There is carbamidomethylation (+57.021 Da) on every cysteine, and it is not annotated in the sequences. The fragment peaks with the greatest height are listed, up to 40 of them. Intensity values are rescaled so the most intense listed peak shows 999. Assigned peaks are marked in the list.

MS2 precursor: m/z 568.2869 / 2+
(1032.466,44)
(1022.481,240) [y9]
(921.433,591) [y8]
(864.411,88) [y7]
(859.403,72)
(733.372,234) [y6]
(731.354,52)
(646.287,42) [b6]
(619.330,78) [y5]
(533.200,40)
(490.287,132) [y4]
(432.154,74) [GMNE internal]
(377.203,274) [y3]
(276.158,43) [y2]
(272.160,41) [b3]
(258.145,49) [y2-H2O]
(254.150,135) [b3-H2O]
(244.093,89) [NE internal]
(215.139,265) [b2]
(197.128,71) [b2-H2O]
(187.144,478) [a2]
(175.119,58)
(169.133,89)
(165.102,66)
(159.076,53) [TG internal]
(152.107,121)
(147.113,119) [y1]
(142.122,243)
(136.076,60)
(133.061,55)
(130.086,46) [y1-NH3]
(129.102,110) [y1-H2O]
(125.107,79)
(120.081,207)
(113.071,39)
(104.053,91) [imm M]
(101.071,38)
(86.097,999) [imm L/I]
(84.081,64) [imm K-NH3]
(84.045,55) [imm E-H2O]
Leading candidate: LTGMNEITEK [0.99]
Modifications: none; Intensity explained: 78%; Bond coverage: 9 of 9; Source protein: AP-3 complex subunit beta-2 (Ap3b2, Q9JME5); Protein positions: 989-998

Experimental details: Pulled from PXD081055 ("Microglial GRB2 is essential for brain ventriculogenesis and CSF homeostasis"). Sample source (organism): Mus musculus. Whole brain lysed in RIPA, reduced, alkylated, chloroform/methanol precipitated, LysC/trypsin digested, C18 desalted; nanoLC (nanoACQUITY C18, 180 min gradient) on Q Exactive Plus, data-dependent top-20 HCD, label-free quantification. For digestion, trypsin was used. Mass spectrometer Q Exactive Plus, fragmentation HCD.